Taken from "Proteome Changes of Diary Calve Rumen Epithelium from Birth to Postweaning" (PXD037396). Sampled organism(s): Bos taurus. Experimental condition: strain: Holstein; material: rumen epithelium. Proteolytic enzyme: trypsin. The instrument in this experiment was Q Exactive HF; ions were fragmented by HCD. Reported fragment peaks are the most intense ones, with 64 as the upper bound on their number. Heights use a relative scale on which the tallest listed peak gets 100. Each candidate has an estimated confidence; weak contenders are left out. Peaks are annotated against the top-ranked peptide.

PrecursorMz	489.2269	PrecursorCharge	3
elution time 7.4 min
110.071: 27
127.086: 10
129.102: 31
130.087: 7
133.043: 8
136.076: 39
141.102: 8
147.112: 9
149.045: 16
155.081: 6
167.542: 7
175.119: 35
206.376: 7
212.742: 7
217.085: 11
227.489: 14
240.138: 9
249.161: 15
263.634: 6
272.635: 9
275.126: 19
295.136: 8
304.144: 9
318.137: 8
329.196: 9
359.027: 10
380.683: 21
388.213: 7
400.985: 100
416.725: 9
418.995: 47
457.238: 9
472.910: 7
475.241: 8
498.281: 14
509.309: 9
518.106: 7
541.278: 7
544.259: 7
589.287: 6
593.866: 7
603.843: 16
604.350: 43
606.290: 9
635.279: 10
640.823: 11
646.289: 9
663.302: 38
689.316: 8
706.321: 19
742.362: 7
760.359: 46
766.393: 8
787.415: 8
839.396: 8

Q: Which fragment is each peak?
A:
  175.12 y_1 +R
  606.29 y_5
  663.30 y_6 +G
  760.36 y_7 +P
  380.68 y_7^2
  275.13 b_2 +HH
  388.21 b_3 +L
  475.24 b_4 +S
  635.28 b_5 +C[+57.0215]
  318.14 b_5^2
  706.32 b_6 +A
  646.29 b_12^2
  295.14 y_5-NH3^2
  742.36 y_7-H2O
  457.24 b_4-H2O
  110.07 immonium H
  133.04 immonium C(cam)

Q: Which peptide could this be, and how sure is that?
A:
* HHLSC[+57.0215]APGSQTDR, probability 99%

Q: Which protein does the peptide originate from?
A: Crystallin beta-gamma domain containing 3 (CRYBG3, G3MZ11), residues 360 to 372.

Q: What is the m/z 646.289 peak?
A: For m/z 646.289, the assignment is b_12^2: the first 12 residues (HHLSCAPGSQTD), charge 2+.

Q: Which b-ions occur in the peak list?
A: b2, b3, b4, b5, b6 and b12.